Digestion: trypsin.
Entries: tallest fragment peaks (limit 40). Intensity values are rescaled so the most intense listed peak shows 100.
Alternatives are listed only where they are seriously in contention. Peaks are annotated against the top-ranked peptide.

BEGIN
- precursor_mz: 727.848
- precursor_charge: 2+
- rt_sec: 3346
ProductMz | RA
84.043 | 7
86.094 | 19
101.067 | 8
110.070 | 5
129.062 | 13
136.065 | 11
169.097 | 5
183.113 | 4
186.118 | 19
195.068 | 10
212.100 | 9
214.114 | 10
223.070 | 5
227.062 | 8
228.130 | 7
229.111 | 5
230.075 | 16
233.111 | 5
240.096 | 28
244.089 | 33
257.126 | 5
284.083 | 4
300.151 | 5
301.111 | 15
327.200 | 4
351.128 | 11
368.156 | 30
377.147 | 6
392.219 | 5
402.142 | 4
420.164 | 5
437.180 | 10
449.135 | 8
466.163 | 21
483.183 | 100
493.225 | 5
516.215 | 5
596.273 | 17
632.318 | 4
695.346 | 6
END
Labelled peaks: 233.11 (y(2)), 240.10 (b(2)), 368.16 (b(3)), 483.18 (b(4)), 596.27 (b(5)), 695.35 (b(6)), 223.07 (b(2)-NH3), 351.13 (b(3)-NH3), 466.16 (b(4)-NH3), 84.04 (a(1)), 212.10 (a(2)), 228.13 (LN internal), 230.08 (ND internal), 244.09 (QD internal), 257.13 (QQ internal), 300.15 (DAL internal), 301.11 (NDA internal), 327.20 (LVN internal), 86.09 (immonium L/I)
Candidate sequences: {"[Gln->pyro-Glu]-QQQDLVNDALNVD": 0.99}
Mods: cyclisation to pyroglutamate on the N-terminus | Formula: C60H95N17O25 | Matched intensity: 69% | Cleavages seen: 6 of 12 | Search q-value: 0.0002 | Residues the ladder does not order: Q1-Q2, N7-N11, V12-D13